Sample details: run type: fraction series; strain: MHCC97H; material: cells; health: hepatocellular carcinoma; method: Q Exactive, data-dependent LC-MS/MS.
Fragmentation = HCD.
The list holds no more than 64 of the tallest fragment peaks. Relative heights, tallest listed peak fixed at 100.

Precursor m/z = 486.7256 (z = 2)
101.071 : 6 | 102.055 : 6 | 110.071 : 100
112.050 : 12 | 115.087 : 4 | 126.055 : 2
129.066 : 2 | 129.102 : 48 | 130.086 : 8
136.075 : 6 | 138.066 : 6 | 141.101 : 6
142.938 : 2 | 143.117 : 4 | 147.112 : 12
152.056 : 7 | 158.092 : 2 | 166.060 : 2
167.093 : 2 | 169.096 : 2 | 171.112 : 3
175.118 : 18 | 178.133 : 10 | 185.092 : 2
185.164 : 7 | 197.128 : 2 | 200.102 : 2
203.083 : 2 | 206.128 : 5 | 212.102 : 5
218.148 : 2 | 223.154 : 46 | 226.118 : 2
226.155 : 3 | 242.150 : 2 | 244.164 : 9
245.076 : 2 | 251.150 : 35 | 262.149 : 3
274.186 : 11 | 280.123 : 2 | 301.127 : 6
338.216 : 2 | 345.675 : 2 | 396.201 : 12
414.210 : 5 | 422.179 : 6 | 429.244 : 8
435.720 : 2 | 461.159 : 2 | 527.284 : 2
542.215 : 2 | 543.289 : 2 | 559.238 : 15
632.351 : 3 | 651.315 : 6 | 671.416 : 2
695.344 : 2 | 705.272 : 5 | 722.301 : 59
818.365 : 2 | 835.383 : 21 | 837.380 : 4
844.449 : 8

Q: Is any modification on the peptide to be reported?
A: The answer is yes: carbamidomethylation on C5.

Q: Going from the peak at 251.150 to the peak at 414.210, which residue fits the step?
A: The residue mass of tyrosine (Y) is 163.063, which matches the gap of 163.060.

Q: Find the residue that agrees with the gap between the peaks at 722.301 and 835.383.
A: Subtraction gives 113.082, which matches the residue mass of leucine or isoleucine (L/I) (113.084).

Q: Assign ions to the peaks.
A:
imm H: 110.071
imm Y: 136.075
y1-NH3+: 158.092
y1+: 175.118
a2+: 223.154
b2+: 251.150
y2+: 262.149
y4++: 280.123
YH internal: 301.127
b3-H2O+: 396.201
b3+: 414.210
y3+: 422.179
YHC(+57.02) internal: 461.159
y4-NH3+: 542.215
y4+: 559.238
y5-NH3+: 705.272
y5+: 722.301
y6-NH3+: 818.365
y6+: 835.383

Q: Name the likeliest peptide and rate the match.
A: HLYHC(+57.02)SR
Estimated confidence: 99%

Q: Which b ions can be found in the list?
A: b2 and b3.

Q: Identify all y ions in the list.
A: y1, y2, y3, y4, y5 and y6.

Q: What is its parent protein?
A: Rho family-interacting cell polarization regulator 1 (RIPOR1, Q6ZS17), residues 906 to 912.

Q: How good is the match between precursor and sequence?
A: Error in ppm: -3.0 (calculated m/z 486.7271).